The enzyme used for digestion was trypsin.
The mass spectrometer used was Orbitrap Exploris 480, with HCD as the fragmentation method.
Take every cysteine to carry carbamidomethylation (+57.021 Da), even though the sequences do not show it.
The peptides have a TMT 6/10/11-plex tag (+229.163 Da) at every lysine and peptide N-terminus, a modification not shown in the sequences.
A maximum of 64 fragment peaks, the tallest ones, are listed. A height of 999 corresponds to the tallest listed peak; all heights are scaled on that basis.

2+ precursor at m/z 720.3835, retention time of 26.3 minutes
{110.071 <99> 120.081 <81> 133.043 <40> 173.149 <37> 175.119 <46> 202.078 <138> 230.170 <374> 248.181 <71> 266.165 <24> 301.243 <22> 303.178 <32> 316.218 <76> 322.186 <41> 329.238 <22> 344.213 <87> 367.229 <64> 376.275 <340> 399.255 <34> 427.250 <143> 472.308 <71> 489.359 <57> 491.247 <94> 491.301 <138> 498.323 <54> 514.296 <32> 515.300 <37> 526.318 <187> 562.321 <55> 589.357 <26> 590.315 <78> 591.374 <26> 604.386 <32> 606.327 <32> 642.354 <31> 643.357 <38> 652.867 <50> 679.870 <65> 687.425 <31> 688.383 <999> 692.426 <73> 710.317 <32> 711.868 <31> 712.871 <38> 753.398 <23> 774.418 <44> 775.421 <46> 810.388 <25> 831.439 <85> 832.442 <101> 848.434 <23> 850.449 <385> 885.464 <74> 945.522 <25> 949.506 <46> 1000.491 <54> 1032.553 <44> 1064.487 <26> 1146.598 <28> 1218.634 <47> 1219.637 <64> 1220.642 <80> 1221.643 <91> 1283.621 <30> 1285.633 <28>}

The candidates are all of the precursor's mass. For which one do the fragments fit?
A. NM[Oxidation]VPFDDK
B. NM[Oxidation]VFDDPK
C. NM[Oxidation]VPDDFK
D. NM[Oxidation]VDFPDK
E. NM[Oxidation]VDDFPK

Option A: NM[Oxidation]VPFDDK.

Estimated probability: 0.99
Fragment ions: 688.38 prec-CH4SO++ | 850.45 y5 | 230.17 tag ion | 376.28 y1 | 526.32 b3-CH4SO | 427.25 b2-CH4SO | 491.30 y2 | 832.44 y5-H2O | 491.25 b2 | 344.21 b1 | 120.08 immonium F | 590.32 b3 | 316.22 a1 | 885.46 b6-CH4SO | 562.32 a3 | 1000.49 b7-CH4SO | 949.51 y6 | 1032.55 y7-CH4SO | 606.33 y3 | 711.87 prec-NH3++ | 1064.49 b7 | 753.40 y4